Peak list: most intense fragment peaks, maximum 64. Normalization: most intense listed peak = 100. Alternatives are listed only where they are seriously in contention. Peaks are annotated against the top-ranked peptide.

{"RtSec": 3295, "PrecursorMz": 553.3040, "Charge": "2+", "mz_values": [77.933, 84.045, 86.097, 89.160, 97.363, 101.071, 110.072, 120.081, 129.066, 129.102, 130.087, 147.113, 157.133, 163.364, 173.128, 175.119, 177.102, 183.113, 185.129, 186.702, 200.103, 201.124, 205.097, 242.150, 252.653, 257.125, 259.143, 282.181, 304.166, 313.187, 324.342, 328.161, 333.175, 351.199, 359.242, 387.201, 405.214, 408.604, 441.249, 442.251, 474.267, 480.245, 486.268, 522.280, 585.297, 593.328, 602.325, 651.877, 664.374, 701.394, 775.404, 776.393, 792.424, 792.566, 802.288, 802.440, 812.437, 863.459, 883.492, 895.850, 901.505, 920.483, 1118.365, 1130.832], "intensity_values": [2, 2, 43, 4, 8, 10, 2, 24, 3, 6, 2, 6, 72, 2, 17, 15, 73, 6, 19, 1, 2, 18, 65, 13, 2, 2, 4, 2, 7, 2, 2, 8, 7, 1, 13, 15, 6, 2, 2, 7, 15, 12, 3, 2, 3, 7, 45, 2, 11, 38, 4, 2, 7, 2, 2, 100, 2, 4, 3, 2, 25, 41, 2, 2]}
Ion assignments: 175.119 y1, 359.242 y3, 474.267 y4, 602.325 y5, 701.394 y6, 351.199 y6 2+, 802.440 y7, 901.505 y8, 205.097 b2, 304.166 b3, 405.214 b4, 585.297 y5-NH3, 883.492 y8-H2O, 442.251 y8-H2O 2+, 387.201 b4-H2O, 486.268 b5-H2O, 177.102 a2, 157.133 internal AL-CO, 173.128 internal VT-CO, 183.113 internal VT-H2O, 185.129 internal AL, 201.124 internal VT, 84.045 imm(Q-NH3), 86.097 imm(L/I), 101.071 imm(Q), 120.081 imm(F)
Peptide call: GFVTVQDALR (99%)
Modifications: none
Formula: C49H80N14O15
Calculated monoisotopic mass: 1104.5928 Da
Precursor error: +0.6 ppm
Matched intensity: 78%
Backbone bonds with an ion: 7 of 9
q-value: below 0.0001
Protein's organism: Paracoccus denitrificans

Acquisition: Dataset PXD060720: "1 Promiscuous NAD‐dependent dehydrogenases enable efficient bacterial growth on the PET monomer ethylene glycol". The material is from Paracoccus denitrificans SD1. Sample conditions: material: cells. For digestion, trypsin was used. Acquisition details: instrument Orbitrap Exploris 480, fragmentation HCD.